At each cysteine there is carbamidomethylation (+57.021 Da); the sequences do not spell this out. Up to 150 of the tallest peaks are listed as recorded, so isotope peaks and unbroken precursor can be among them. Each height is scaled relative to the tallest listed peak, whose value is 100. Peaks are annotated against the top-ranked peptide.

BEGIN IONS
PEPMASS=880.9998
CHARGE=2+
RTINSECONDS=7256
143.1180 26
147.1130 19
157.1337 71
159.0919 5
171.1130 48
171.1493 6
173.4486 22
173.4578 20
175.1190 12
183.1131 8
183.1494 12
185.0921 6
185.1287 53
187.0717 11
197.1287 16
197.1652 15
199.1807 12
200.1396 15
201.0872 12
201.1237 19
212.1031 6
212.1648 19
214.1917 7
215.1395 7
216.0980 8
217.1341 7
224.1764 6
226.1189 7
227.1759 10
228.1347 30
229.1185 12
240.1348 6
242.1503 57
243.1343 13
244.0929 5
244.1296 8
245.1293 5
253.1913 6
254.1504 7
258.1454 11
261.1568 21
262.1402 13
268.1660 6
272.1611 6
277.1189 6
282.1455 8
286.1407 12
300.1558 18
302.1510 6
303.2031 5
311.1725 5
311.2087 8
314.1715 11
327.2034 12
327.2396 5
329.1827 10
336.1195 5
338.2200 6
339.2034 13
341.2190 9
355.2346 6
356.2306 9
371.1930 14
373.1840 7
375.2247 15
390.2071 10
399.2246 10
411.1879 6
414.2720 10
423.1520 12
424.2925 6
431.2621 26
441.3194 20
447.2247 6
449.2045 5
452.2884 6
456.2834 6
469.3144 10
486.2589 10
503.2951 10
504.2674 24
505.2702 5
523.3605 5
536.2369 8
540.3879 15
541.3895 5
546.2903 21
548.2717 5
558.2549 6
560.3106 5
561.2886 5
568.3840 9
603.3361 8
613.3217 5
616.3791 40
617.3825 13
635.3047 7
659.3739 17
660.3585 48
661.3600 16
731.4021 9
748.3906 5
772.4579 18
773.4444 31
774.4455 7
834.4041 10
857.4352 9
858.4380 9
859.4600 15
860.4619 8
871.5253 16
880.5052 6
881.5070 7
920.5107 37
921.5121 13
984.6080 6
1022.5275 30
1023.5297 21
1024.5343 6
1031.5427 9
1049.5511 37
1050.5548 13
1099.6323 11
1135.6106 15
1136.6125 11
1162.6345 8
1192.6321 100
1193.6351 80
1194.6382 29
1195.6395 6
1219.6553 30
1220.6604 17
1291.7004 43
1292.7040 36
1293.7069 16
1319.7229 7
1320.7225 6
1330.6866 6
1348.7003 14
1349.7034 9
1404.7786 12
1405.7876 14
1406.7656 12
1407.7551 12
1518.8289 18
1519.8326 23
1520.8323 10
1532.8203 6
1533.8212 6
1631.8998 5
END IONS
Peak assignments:
147.1130 → y1 +K
261.1568 → y2 +N
431.2621 → y4 +GI
546.2903 → y5 +D
659.3739 → y6 +L
772.4579 → y7 +L
871.5253 → y8 +V
984.6080 → y9 +I
1099.6323 → y10 +D
1319.7229 → y12 +GY
660.3585 → y12 2+
1406.7656 → y13 +S
1519.8326 → y14 +L
171.1130 → b2 +GL
242.1503 → b3 +A
355.2346 → b4 +L
244.1296 → y2-NH3
356.2306 → y3-H2O
143.1180 → a2
327.2396 → a4
240.1348 → int LSG-H2O
254.1504 → int ALS-H2O
258.1454 → int LSG
272.1611 → int ALS
286.1407 → int LDG
329.1827 → int ALSG
336.1195 → int GYD
399.2246 → int LLDG
423.1520 → int SGYD
449.2045 → int GYDI
1320.7225 → y12 isotope
1520.8323 → y14 isotope
Hits:
#1 GLALSGYDIVLLDGINK	tentative, 45%
#2 GLAISGYDIVLLDGINK	tentative, 45%
Looks chimeric with: EALLGMDALNQVEIDK/2 at m/z 879.96, with b2 201.0872, y2 262.1402, b3 314.1715, y3 375.2247, y4 504.2674, y5 603.3361

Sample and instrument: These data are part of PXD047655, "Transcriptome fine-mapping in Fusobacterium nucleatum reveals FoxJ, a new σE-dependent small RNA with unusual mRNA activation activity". The sample is from Fusobacterium nucleatum subsp. nucleatum ATCC 23726. Experimental condition: strain: ATCC 23726; material: cells; genome: NZ_CP028109.1. Proteins were digested with trypsin. Acquired on Orbitrap Fusion with HCD.